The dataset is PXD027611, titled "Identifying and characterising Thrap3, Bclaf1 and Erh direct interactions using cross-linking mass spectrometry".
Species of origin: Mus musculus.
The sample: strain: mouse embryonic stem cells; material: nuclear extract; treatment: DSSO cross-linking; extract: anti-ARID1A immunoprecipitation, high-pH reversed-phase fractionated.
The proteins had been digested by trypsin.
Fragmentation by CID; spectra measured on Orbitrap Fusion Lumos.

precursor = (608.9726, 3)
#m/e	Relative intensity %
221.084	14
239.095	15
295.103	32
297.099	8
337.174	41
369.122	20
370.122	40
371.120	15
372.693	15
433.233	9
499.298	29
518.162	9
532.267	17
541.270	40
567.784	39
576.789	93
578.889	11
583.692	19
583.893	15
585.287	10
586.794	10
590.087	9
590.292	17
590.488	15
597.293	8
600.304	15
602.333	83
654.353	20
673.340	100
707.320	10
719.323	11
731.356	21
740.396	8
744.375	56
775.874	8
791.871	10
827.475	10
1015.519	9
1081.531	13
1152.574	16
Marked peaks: 673.34 y5, 576.79 b11^2, 744.38 y6, 337.17 y5^2, 541.27 b10^2, 567.78 b11-H2O^2, 532.27 b10-H2O^2, 1152.57 b11, 372.69 y6^2, 1081.53 b10, 433.23 b8^2
Rank 1: ASLHPVLM[Oxidation]SEAPWNTR
Chance of being right: 0.60
Alternative assignments: anything else, 0.40
Neutral mass: 1823.896 Da